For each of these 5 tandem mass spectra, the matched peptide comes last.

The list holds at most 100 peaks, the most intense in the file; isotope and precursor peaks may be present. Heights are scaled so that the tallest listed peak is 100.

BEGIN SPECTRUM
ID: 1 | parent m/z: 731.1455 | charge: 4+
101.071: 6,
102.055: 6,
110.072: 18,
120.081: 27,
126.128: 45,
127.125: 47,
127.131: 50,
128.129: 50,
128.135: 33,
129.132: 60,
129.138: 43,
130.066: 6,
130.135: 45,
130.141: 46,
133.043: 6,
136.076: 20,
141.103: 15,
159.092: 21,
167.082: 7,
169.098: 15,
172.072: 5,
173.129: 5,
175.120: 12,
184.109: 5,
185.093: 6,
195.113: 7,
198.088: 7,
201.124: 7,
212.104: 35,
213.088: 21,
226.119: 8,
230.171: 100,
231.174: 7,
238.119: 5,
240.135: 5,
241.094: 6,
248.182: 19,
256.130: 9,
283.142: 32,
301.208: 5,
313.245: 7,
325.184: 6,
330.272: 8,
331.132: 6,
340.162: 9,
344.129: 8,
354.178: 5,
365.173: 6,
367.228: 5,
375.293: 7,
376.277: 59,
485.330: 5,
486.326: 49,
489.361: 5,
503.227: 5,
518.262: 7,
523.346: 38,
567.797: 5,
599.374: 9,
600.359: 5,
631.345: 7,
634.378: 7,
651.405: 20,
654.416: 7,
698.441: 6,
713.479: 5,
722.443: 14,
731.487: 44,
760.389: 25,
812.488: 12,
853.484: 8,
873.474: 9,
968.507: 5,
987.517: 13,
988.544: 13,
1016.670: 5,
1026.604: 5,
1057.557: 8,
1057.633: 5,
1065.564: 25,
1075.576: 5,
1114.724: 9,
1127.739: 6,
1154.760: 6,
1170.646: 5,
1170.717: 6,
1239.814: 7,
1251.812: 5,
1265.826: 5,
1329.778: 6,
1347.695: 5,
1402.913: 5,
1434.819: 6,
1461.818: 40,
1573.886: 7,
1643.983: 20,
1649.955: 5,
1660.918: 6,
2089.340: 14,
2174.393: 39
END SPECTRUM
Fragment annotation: 376.28 (y1) | 523.35 (y2) | 651.41 (y3) | 722.44 (y4) | 853.48 (y5) | 968.51 (y6) | 1065.56 (y7) | 1347.70 (y10) | 486.33 (b2) | 654.42 (b4) | 988.54 (b7) | 1075.58 (b8) | 634.38 (y3-NH3) | 1057.56 (b8-H2O) | 1170.65 (b9-H2O) | 330.27 (a1) | 226.12 (int. PAG) | 283.14 (int. PNA) | 340.16 (int. PAGN) | 344.13 (int. PDM) | 354.18 (int. QPAG) | 503.23 (int. PAGNY) | 101.07 (imm. Q) | 120.08 (imm. F) | 136.08 (imm. Y) | 230.17 (whole tag) | 126.13 (tag reporter) | 127.13 (tag reporter) | 127.13 (tag reporter) | 128.13 (tag reporter) | 128.14 (tag reporter) | 129.13 (tag reporter) | 129.14 (tag reporter) | 130.14 (tag reporter) | 130.14 (tag reporter) | 231.17 (whole tag 13C)
Peptide call: K(+229.16)QPAGNYSLSSVLPNAPDMAQFK(+229.16)
Match probability: 0.95
PTMs: a TMT 6/10/11-plex tag on K1 and a TMT 6/10/11-plex tag on K23
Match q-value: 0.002
From protein: ADP-ribosylation factor GTPase-activating protein 3 (ARFGAP3, Q9NP61)
Stretches of unproven order: K1-Q2, P3-A4, G5-Y7, L9-L13, P14-A16

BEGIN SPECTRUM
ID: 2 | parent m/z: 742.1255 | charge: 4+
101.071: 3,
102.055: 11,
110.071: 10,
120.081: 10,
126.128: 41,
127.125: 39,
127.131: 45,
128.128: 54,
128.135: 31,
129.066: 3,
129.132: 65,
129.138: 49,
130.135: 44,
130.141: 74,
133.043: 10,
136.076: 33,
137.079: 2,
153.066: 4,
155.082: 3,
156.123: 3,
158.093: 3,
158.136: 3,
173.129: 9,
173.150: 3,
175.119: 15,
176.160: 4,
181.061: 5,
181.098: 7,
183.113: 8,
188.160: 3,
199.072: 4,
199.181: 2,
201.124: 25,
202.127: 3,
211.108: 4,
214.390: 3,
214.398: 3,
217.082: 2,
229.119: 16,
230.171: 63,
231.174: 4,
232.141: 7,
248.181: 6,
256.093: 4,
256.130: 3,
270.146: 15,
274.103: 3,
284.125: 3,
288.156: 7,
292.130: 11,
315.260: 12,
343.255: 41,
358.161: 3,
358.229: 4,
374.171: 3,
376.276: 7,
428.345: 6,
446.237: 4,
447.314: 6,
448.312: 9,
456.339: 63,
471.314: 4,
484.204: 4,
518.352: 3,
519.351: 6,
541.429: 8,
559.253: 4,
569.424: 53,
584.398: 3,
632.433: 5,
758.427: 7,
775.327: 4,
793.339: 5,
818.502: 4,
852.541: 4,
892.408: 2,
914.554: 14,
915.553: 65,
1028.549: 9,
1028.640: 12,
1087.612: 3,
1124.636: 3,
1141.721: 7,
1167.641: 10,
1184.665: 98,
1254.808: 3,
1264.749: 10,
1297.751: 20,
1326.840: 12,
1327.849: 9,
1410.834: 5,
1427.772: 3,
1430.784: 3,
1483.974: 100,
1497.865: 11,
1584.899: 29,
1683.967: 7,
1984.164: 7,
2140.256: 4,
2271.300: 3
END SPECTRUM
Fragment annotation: 175.12 (y1) | 1087.61 (y7) | 1184.67 (y8) | 1297.75 (y9) | 1410.83 (y10) | 1497.87 (y11) | 1584.90 (y12) | 1683.97 (y13) | 229.12 (b2) | 793.34 (b7) | 892.41 (b8) | 158.09 (y1-NH3) | 1167.64 (y8-NH3) | 1028.55 (y16-H2O++) | 211.11 (b2-H2O) | 374.17 (b3-H2O) | 559.25 (b5-H2O) | 775.33 (b7-H2O) | 102.06 (a1) | 201.12 (a2) | 256.09 (int. GSE-H2O) | 270.15 (int. TVS-H2O) | 274.10 (int. GSE) | 288.16 (int. TVS) | 358.16 (int. EVE) | 101.07 (imm. Q) | 120.08 (imm. F) | 133.04 (imm. C(cam)) | 136.08 (imm. Y) | 230.17 (whole tag) | 126.13 (tag reporter) | 127.13 (tag reporter) | 127.13 (tag reporter) | 128.13 (tag reporter) | 128.14 (tag reporter) | 129.13 (tag reporter) | 129.14 (tag reporter) | 130.14 (tag reporter) | 130.14 (tag reporter) | 137.08 (imm. Y 13C) | 202.13 (a2 13C) | 231.17 (whole tag 13C)
Peptide call: EVYQGSEVEC(+57.02)TVSSLLPGK(+229.16)TYSFR
Match probability: 0.99
PTMs: carbamidomethylation on C10 and a TMT 6/10/11-plex tag on K19
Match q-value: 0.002
From protein: Fibronectin type-III domain-containing protein 3A (FNDC3A, Q9Y2H6)
Stretches of unproven order: E1-V2, Y3-E7, E9-T11, G18-F23

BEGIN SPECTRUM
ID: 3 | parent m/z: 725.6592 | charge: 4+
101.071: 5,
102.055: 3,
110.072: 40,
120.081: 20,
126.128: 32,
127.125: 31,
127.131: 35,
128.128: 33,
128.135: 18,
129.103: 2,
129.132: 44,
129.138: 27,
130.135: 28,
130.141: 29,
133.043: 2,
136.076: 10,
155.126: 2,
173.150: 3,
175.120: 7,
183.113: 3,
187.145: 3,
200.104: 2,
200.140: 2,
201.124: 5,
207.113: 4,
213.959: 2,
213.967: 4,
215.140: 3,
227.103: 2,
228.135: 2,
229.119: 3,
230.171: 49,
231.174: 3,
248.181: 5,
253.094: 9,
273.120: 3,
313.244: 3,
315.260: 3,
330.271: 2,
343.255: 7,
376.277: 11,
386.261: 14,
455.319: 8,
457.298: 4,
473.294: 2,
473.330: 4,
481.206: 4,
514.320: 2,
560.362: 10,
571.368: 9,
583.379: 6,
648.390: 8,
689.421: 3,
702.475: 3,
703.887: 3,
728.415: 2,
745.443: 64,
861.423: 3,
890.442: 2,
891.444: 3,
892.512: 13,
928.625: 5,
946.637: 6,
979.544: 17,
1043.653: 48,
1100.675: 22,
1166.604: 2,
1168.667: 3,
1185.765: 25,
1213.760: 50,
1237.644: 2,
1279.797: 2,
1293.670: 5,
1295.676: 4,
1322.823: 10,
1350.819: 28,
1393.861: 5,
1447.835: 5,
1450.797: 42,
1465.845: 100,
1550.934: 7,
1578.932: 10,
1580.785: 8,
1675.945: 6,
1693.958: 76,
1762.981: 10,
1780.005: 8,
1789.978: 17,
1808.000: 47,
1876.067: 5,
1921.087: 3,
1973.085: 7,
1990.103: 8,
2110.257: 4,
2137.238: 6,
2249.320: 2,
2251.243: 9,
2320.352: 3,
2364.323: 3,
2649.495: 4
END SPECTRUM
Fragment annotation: 648.39 (y4) | 745.44 (y5) | 892.51 (y6) | 979.54 (y7) | 343.26 (b1) | 571.37 (b3) | 928.63 (b4) | 1043.65 (b5) | 1100.68 (b6) | 1213.76 (b7) | 1350.82 (b8) | 1465.85 (b9) | 1578.93 (b10) | 1693.96 (b11) | 1808.00 (b12) | 1921.09 (b13) | 273.12 (y3-H2O) | 728.42 (y5-NH3) | 1447.84 (b9-H2O) | 1675.95 (b11-H2O) | 1789.98 (b12-H2O) | 1990.10 (b14-H2O) | 315.26 (a1) | 1185.77 (a7) | 1322.82 (a8) | 1550.93 (a10) | 1780.01 (a12) | 183.11 (int. IS-H2O) | 200.14 (int. NI-CO) | 201.12 (int. IS) | 228.14 (int. NI) | 229.12 (int. ID) | 253.09 (int. HD) | 455.32 (int. PK(+229.16)) | 473.29 (int. DK(+229.16)) | 481.21 (int. HDLD) | 583.38 (int. PK(+229.16)Q) | 689.42 (int. SFPK(+229.16)) | 101.07 (imm. Q) | 110.07 (imm. H) | 120.08 (imm. F) | 230.17 (whole tag) | 126.13 (tag reporter) | 127.13 (tag reporter) | 127.13 (tag reporter) | 128.13 (tag reporter) | 128.14 (tag reporter) | 129.13 (tag reporter) | 129.14 (tag reporter) | 130.14 (tag reporter) | 130.14 (tag reporter) | 231.17 (whole tag 13C)
Peptide call: (+229.16)-IIDK(+229.16)N(+0.98)GIHDLDNISFPK(+229.16)QGS
Match probability: 0.99
PTMs: a TMT 6/10/11-plex tag on the N-terminus, a TMT 6/10/11-plex tag on K4, deamidation on N5 and a TMT 6/10/11-plex tag on K17
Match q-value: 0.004
From protein: Proteasome subunit beta type-2 (PSMB2, P49721)
Stretches of unproven order: I2-D3, K17-S20

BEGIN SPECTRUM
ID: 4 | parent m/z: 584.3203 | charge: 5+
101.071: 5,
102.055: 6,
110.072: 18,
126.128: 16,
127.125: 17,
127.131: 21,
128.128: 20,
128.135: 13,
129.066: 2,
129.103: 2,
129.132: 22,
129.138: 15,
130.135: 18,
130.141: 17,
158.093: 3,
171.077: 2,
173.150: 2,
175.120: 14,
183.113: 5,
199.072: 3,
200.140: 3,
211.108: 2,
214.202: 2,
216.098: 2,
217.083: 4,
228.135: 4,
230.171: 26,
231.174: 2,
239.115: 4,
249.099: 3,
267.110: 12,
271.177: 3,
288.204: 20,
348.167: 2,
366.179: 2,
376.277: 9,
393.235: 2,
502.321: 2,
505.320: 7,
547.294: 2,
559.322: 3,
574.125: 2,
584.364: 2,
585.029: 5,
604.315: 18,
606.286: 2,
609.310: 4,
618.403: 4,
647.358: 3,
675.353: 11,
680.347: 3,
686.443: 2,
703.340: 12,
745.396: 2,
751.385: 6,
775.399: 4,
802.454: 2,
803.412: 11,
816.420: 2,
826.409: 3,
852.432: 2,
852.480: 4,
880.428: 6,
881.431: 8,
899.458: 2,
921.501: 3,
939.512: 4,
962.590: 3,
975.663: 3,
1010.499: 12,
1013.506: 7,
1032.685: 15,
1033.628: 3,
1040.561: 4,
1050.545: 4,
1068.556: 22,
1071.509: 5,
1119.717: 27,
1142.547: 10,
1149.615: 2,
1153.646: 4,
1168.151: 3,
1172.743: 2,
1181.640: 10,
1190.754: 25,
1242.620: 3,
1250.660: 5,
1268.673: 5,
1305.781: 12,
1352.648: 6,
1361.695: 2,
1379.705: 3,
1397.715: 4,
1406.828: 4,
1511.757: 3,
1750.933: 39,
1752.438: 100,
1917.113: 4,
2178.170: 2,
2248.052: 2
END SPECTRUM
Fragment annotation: 376.28 (y1) | 505.32 (y2) | 618.40 (y3) | 975.66 (y4) | 1032.69 (y5) | 1119.72 (y6) | 1190.75 (y7) | 1305.78 (y8) | 1406.83 (y9) | 267.11 (b2) | 366.18 (b3) | 852.48 (b5) | 939.51 (b6) | 1068.56 (b7) | 1181.64 (b8) | 1268.67 (b9) | 1397.72 (b10) | 1511.76 (b11) | 1172.74 (y7-H2O) | 249.10 (b2-H2O) | 348.17 (b3-H2O) | 921.50 (b6-H2O) | 1050.55 (b7-H2O) | 1250.66 (b9-H2O) | 1379.71 (b10-H2O) | 239.12 (a2) | 1040.56 (a7) | 1153.65 (a8) | 216.10 (int. ASG) | 502.32 (int. SGK(+229.16)) | 102.06 (imm. E) | 110.07 (imm. H) | 230.17 (whole tag) | 126.13 (tag reporter) | 127.13 (tag reporter) | 127.13 (tag reporter) | 128.13 (tag reporter) | 128.14 (tag reporter) | 129.13 (tag reporter) | 129.14 (tag reporter) | 130.14 (tag reporter) | 130.14 (tag reporter) | 231.17 (whole tag 13C)
Peptide call: HEVEK(+229.16)SEISENTDASGK(+229.16)IEK(+229.16)
Match probability: 0.99
PTMs: a TMT 6/10/11-plex tag on K5, a TMT 6/10/11-plex tag on K17 and a TMT 6/10/11-plex tag on K20
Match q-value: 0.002
From protein: LIM domain and actin-binding protein 1 (LIMA1, Q9UHB6)
Stretches of unproven order: H1-E2, E4-K5

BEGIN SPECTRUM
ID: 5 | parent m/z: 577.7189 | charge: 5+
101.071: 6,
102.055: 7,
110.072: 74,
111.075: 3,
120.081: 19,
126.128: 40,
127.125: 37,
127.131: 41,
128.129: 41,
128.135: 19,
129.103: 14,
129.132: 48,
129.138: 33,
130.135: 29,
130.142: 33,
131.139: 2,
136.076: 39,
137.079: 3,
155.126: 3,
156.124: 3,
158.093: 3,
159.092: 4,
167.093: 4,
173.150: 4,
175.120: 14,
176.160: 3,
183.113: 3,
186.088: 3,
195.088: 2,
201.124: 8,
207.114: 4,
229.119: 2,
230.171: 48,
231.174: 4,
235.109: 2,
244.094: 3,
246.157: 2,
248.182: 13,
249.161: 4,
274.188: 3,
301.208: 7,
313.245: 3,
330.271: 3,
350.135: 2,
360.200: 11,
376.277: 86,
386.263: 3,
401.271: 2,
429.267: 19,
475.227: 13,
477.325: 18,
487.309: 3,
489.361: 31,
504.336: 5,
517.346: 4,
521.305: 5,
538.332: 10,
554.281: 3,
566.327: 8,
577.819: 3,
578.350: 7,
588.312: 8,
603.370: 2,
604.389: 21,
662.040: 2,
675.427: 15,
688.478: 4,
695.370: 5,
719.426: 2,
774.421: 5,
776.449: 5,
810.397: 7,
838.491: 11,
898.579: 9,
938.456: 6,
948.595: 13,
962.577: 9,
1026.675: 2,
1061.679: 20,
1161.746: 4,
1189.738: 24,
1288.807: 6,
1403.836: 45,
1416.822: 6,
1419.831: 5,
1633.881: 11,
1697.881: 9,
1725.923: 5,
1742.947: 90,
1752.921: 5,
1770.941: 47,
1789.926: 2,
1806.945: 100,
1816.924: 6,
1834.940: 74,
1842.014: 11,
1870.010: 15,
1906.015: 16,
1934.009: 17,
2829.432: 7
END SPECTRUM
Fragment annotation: 376.28 (y1) | 489.36 (y2) | 604.39 (y3) | 675.43 (y4) | 838.49 (y5) | 1697.88 (b10) | 1834.94 (b11) | 1934.01 (b12) | 1026.68 (b5-CH4SO) | 1416.82 (b8-CH4SO) | 1633.88 (b10-CH4SO) | 1770.94 (b11-CH4SO) | 1816.92 (b11-H2O) | 1870.01 (b12-CH4SO) | 1806.95 (a11) | 1906.02 (a12) | 350.14 (int. YAD) | 102.06 (imm. E) | 110.07 (imm. H) | 120.08 (imm. F) | 136.08 (imm. Y) | 230.17 (whole tag) | 126.13 (tag reporter) | 127.13 (tag reporter) | 127.13 (tag reporter) | 128.13 (tag reporter) | 128.14 (tag reporter) | 129.13 (tag reporter) | 129.14 (tag reporter) | 130.14 (tag reporter) | 130.14 (tag reporter) | 131.14 (tag reporter) | 111.08 (imm. H 13C) | 137.08 (imm. Y 13C) | 231.17 (whole tag 13C)
Peptide call: M(+15.99)LK(+229.16)DK(+229.16)FNEC(+57.02)GHVLYADIK(+229.16)
Match probability: 0.99
PTMs: oxidation on M1, a TMT 6/10/11-plex tag on K3, a TMT 6/10/11-plex tag on K5, carbamidomethylation on C9 and a TMT 6/10/11-plex tag on K18
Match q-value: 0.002
From protein: Heterogeneous nuclear ribonucleoprotein M (HNRNPM, P52272)
Stretches of unproven order: M1-G10

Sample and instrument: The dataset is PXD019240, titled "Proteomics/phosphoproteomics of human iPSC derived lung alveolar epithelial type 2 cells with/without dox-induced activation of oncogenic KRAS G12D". The sample was taken from Homo sapiens. The digesting enzyme was trypsin. MS used: Q Exactive HF-X. Note that fragments of known charge are reported as if singly charged.